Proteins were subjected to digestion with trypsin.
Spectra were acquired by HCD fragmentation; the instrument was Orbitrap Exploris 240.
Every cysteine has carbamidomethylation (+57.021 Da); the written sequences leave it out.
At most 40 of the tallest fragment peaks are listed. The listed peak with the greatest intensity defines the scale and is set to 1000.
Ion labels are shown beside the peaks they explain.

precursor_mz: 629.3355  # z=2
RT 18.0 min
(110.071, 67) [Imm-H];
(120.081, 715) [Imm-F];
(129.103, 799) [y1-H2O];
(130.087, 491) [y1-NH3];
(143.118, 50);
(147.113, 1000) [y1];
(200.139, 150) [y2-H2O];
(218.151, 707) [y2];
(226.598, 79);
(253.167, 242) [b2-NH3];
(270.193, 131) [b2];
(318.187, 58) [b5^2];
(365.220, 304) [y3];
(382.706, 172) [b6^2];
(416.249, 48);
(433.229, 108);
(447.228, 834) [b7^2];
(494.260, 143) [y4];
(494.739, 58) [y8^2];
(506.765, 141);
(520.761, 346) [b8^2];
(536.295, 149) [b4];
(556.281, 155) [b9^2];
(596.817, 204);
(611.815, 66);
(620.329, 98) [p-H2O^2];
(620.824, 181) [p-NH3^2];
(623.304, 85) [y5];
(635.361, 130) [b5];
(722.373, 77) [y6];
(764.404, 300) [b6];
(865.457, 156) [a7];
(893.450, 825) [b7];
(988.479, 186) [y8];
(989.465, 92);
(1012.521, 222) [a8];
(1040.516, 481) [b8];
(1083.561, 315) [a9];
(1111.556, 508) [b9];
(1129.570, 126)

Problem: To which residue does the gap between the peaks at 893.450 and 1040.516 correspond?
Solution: Difference 147.066, in line with phenylalanine (F) (residue mass 147.068).

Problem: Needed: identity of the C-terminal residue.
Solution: K, lysine.

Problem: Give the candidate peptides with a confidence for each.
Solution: LRHEVEEFAK
Conf.: very high